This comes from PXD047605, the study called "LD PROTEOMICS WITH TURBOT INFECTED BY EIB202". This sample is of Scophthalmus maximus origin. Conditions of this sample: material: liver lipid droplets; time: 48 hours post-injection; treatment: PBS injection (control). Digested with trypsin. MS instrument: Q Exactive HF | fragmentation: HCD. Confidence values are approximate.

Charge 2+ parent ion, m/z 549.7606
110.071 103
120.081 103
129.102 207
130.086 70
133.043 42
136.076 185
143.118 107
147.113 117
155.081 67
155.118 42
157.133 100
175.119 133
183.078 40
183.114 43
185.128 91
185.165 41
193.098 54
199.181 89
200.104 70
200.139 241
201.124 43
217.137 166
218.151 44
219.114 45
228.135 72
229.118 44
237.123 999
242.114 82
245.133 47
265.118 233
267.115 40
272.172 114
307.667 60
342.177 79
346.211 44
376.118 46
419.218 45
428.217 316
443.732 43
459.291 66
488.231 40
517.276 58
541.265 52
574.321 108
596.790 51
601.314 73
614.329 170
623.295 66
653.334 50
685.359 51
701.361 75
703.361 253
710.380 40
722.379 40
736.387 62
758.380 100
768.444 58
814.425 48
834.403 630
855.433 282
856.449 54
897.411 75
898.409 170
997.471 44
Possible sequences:
1) TYMEDLQAK (99%)
Formula: C47H75N11O17S
Calculated monoisotopic mass: 1097.5063 Da
Error: +0.3 ppm
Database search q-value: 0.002
Order not shown by the fragments: none
Matched peaks: 237.12 [a2+] | 834.40 [y7+] | 428.22 [DLQA internal] | 703.36 [y6+] | 200.14 [y2-H2O+] | 265.12 [b2+] | 129.10 [y1-H2O+] | 136.08 [Y immonium] | 147.11 [y1+] | 574.32 [y5+] | 130.09 [y1-NH3+] | 459.29 [y4+] | 685.36 [y6-H2O+] | 376.12 [MED internal] | 346.21 [y3+] | 997.47 [y8+] | 218.15 [y2+] | 201.12 [y2-NH3+]